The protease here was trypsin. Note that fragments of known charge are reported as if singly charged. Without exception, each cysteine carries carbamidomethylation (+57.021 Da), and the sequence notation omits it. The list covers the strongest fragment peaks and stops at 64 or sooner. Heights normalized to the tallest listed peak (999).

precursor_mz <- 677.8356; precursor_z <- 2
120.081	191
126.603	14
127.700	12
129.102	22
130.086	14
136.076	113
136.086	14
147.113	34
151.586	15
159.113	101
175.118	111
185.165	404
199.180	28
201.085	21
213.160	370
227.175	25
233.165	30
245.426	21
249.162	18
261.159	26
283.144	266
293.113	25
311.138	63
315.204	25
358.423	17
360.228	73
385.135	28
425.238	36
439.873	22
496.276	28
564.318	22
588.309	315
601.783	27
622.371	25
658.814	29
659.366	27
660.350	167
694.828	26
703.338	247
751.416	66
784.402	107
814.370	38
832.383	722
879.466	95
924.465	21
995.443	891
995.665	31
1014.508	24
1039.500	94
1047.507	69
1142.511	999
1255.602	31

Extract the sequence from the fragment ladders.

Converting the precursor at m/z 677.8356 (2+) to neutral mass gives 1353.657 Da.

The y ions, taken from the C-terminus, build up from water plus a proton (19.018):
y1 175.118: +156.100 = R
y 588.309: +413.191 = residues not identified by this step
y 703.338: +115.029 = D
y 832.383: +129.045 = E
y 995.443: +163.060 = Y
y 1142.511: +147.068 = F
y 1255.602: +113.091 = L/I
Remaining mass between the last y ion and MH+: 99.06 = V

b ladder (N-terminus first), start = proton (1.007):
b2 213.160: +212.153 = a gap that could be L/I + V
b3 360.228: +147.068 = F

What the steps support is VLFYED[413.191 Da]R; they leave the rest open. L = Leu or Ile.

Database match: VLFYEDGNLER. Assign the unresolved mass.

GNLE accounts for the 413.191 gap (calc. 413.191).
Whole peptide: calculated 1353.656 Da, measured 1353.657.

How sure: near certain, 99%
Fragment matches:
* 175.118 = y1
* 588.309 = y5
* 703.338 = y6
* 832.383 = y7
* 995.443 = y8
* 1142.511 = y9
* 1255.602 = y10
* 213.160 = b2
* 360.228 = b3
* 814.370 = y7-H2O
* 185.165 = a2
* 233.165 = int LF-CO
* 261.159 = int LF
* 283.144 = int FY-CO
* 293.113 = int YE
* 311.138 = int FY
* 120.081 = immonium F
* 136.076 = immonium Y